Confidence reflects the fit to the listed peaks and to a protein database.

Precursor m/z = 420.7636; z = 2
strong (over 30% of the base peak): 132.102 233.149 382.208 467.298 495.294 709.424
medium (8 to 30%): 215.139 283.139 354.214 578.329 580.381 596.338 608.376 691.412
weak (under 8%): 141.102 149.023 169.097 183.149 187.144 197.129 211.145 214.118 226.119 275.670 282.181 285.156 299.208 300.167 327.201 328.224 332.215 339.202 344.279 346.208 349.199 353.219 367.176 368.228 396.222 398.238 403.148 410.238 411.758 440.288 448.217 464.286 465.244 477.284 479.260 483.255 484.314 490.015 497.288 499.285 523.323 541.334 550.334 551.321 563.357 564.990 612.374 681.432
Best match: IPAGGVLTL
Probability correct: 99%
Modifications: none
Chemical formula: C39H69N9O11
Calculated monoisotopic mass: 839.5117 Da
Matched intensity: 81%
Cleavages seen: 7 of 8
Protein match: Neutral amino acid transporter B(0) (SLC1A5, Q15758)
Species: Homo sapiens
Neutral mass: 839.513 Da
Peak annotations: y1 132.102; y2 233.149; b2 211.145; b3 282.181; b4 339.202; b5 396.222; b6 495.294; b7 608.376; b8 709.424; y2-H2O 215.139; y3-H2O 328.224; y5-H2O 484.314; y6-H2O 541.334; y7-H2O 612.374; b6-H2O 477.284; b8-H2O 691.412; a2 183.149; a5 368.228; a6 467.298; a7 580.381; a8 681.432; precursor-H2O++ 411.758; int PA-CO 141.102; int PA 169.097; int GGV 214.118; int PAG 226.119; int PAGG 283.139; int AGGV 285.156; int GGVL 327.201; int PAGGV 382.208

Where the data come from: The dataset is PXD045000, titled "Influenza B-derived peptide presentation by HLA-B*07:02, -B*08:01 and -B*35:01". Species: Homo sapiens. Conditions of this sample: strain: C1R.B*07:02; material: B-lymphoblastoid cells; genotype: transfected with HLA-B*07:02; treatment: uninfected; extract: HLA class I peptides immunopurified with W6/32 antibody; fraction: pool 3. No enzymatic digestion preceded the measurement of these peptides. The measurements were made on Q Exactive.